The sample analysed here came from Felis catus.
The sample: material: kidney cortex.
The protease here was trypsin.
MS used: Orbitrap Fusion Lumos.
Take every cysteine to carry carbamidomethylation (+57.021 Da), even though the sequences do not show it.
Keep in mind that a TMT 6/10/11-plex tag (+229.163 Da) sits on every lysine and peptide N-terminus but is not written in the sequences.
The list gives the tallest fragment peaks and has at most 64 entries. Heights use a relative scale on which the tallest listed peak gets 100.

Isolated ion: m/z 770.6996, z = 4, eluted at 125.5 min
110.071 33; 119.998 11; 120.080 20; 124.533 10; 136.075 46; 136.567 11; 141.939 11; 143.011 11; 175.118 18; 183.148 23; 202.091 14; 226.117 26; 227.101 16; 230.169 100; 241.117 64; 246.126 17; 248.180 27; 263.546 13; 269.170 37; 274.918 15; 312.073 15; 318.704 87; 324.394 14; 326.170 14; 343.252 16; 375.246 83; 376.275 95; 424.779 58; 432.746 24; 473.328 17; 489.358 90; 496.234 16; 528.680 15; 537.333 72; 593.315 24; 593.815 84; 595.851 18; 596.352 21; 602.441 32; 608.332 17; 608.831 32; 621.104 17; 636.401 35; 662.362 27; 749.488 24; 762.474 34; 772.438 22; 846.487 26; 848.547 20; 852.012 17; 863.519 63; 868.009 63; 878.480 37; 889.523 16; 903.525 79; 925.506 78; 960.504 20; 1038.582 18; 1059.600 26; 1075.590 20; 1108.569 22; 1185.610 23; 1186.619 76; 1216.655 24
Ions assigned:
imm(H) 110.07
tag ion 230.17
b3++ 269.17
b4++ 318.70
b1 343.25
b5++ 375.25
y1 376.28
b6++ 424.78
y2 489.36
b3 537.33
b9++ 596.35
y3 602.44
b4 636.40
b5 749.49
y4 762.47
y5-NH3 846.49
b6 848.55
y11++ 852.01
y5 863.52
b12++ 868.01
b13++ 903.53
b16++ 1059.60
Hits:
1. LGHVLVVDEADKAPTNVTCILK, 99%
PTMs: only the fixed ones | Theoretical neutral mass: 3078.7720 Da | Precursor mass error: -0.9 ppm | Share of listed intensity explained: 52% | Bonds covered: 15 of 21 | From protein: VWFA domain-containing protein (VWA8, A0ABI7Y807) | Protein positions: 840-861 | Organism: Felis catus | Precursor neutral mass: 3078.769 Da